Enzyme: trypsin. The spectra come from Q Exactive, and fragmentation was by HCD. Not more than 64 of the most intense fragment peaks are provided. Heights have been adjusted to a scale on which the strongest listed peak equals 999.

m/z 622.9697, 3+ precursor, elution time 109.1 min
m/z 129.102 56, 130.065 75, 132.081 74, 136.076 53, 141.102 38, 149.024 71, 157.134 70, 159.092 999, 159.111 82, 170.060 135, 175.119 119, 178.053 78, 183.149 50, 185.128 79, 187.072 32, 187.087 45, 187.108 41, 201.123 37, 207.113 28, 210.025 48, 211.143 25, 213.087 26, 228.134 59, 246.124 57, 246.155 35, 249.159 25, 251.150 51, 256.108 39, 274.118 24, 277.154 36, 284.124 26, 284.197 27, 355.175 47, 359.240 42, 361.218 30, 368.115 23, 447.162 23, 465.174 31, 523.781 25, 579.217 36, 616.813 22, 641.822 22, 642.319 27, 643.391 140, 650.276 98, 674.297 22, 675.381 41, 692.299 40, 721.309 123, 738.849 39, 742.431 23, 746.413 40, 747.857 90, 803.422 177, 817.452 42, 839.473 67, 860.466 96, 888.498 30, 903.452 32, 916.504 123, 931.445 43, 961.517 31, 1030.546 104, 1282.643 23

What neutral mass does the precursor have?
In daltons, 1865.887, from (m/z − 1.00728) × 3.

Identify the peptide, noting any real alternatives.
#1 VSWPDN(+0.98)HNLC(+57.02)GGGLLAR (prob. 0.90)
#2 VSWPDNHN(+0.98)LC(+57.02)GGGLLAR (prob. 0.05)

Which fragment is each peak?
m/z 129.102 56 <unknown>, 130.065 75 <unknown>, 132.081 74 <unknown>, 136.076 53 <unknown>, 141.102 38 <unknown>, 149.024 71 <unknown>, 157.134 70 <int. LA-CO>, 159.092 999 <imm W>, 159.111 82 <a2>, 170.060 135 <unknown>, 175.119 119 <y1>, 178.053 78 <unknown>, 183.149 50 <unknown>, 185.128 79 <int. LA>, 187.072 32 <unknown>, 187.087 45 <unknown>, 187.108 41 <b2>, 201.123 37 <unknown>, 207.113 28 <unknown>, 210.025 48 <unknown>, 211.143 25 <unknown>, 213.087 26 <int. PD>, 228.134 59 <int. NL>, 246.124 57 <int. SW-CO>, 246.155 35 <y2>, 249.159 25 <unknown>, 251.150 51 <unknown>, 256.108 39 <int. SW-H2O>, 274.118 24 <int. SW>, 277.154 36 <unknown>, 284.124 26 <unknown>, 284.197 27 <int. GLL>, 355.175 47 <b3-H2O>, 359.240 42 <y3>, 361.218 30 <unknown>, 368.115 23 <unknown>, 447.162 23 <unknown>, 465.174 31 <int. PDN(+0.98)H>, 523.781 25 <unknown>, 579.217 36 <int. PDN(+0.98)HN>, 616.813 22 <unknown>, 641.822 22 <y12++>, 642.319 27 <y12++ M+1>, 643.391 140 <y7>, 650.276 98 <unknown>, 674.297 22 <unknown>, 675.381 41 <unknown>, 692.299 40 <int. PDN(+0.98)HNL>, 721.309 123 <unknown>, 738.849 39 <y14-H2O++>, 742.431 23 <unknown>, 746.413 40 <unknown>, 747.857 90 <y14++>, 803.422 177 <y8>, 817.452 42 <unknown>, 839.473 67 <unknown>, 860.466 96 <unknown>, 888.498 30 <unknown>, 903.452 32 <unknown>, 916.504 123 <y9>, 931.445 43 <unknown>, 961.517 31 <unknown>, 1030.546 104 <y10>, 1282.643 23 <y12>

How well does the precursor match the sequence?
That is an error of +1.6 ppm, since the calculated m/z is 622.9687.